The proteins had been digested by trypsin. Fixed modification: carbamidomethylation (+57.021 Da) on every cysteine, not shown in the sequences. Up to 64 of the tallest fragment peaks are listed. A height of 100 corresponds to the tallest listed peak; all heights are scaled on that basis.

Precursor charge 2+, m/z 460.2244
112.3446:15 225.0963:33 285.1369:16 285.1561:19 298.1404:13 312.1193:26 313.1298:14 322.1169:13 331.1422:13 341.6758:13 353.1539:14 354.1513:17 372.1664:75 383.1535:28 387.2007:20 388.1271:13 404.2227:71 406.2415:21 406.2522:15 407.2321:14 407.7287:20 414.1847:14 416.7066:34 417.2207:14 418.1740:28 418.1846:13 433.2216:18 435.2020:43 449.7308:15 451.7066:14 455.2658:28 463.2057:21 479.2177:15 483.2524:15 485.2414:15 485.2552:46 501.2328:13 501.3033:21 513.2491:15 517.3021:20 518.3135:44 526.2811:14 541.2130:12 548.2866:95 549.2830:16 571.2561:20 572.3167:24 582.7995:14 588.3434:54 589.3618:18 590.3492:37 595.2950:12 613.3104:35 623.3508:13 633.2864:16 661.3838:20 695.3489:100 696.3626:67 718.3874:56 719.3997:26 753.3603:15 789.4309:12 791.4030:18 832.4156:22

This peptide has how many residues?
Residues: 7.

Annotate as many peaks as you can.
435.20 is y3 | 548.29 is y4 | 695.35 is y5 | 832.42 is y6 | 416.71 is y6(2+) | 225.10 is b2 | 372.17 is b3 | 485.26 is b4 | 613.31 is b5 | 418.17 is y3-17 | 354.15 is b3-18 | 595.30 is b5-18 | 451.71 is parent-17(2+) | 526.28 is internal-HFLQ

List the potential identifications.
SHFLQCK [90%]

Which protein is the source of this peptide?
Sarcoplasmic/endoplasmic reticulum calcium ATPase 2 (ATP2A2, P16615), residues 870 to 876.